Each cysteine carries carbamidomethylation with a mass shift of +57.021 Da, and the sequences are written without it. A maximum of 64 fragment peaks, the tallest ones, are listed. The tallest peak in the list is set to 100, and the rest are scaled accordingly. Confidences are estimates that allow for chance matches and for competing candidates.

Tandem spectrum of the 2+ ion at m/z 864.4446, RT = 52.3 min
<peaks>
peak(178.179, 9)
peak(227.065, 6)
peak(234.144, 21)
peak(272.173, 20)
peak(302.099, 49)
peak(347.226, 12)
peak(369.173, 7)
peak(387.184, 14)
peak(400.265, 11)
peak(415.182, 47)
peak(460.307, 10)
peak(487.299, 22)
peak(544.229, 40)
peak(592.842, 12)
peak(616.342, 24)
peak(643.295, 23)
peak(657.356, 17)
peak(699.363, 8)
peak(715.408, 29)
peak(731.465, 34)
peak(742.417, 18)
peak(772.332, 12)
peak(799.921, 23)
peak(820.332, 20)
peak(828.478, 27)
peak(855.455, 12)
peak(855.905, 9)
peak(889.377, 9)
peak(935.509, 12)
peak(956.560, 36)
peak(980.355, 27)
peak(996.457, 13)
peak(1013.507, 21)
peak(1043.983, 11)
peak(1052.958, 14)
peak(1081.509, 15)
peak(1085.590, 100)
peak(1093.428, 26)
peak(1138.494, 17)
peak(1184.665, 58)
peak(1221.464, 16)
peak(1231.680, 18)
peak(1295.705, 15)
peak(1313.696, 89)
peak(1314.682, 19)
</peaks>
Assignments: {"b(2)-H2O": 227.065, "y(2)": 272.173, "b(3)": 302.099, "y(3)": 400.265, "b(4)": 415.182, "y(4)": 487.299, "b(5)": 544.229, "y(10)^2": 592.842, "y(5)": 616.342, "b(6)": 643.295, "y(11)^2": 657.356, "y(6)": 715.408, "y(13)^2": 742.417, "b(7)": 772.332, "y(14)^2": 799.921, "y(7)": 828.478, "precursor-H2O^2": 855.455, "y(8)": 956.560, "b(9)-NH3": 996.457, "y(9)": 1085.590, "y(10)": 1184.665, "y(11)-H2O": 1295.705, "y(11)": 1313.696}
Match: [+42.0106]-SDGIEVEQLVESKPR (confidence 99%)
Modified residues: acetylation on the N-terminus
Monoisotopic mass: 1726.8737 Da
Backbone bonds with an ion: 13 of 14
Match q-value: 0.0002
Order not shown by the fragments: P14-R15

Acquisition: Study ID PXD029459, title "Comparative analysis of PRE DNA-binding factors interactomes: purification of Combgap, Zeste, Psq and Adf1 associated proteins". The sample is from Drosophila melanogaster. Experimental condition: strain: S2 cells; material: nuclear extract; extract: immunoprecipitation eluate. Digest: trypsin. The spectra were recorded on Orbitrap Fusion Lumos.